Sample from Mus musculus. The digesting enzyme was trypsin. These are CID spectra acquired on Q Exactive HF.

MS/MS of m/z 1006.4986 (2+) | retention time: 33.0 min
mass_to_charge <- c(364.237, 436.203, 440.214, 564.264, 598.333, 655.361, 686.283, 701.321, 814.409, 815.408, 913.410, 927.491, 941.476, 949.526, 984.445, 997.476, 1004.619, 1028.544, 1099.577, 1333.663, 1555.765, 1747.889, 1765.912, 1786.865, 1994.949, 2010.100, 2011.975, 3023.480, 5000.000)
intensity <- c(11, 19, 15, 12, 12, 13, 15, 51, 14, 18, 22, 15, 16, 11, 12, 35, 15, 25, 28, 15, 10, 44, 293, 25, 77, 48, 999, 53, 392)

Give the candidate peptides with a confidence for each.
1. MDPLNDNIATLLHQSSDK (99%)

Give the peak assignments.
364.237 int(LLH), 436.203 y4, 440.214 int(DPLN), 564.264 y5, 686.283 b6, 701.321 y6, 814.409 y7, 913.410 b8, 927.491 y8, 984.445 b9, 997.476 prec-H2O++, 1028.544 y9, 1099.577 y10, 1555.765 y14, 1747.889 y16-H2O, 1765.912 y16, 2011.975 prec

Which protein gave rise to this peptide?
Myosin-9 (Myh9, Q8VDD5), residues 589 to 606.

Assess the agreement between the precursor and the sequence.
The calculated m/z comes out at 1006.4913, for an error of +7.2 ppm.

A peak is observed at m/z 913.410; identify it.
The ion at m/z 913.410 is b8, corresponding to the first 8 residues (MDPLNDNI), charge 1+.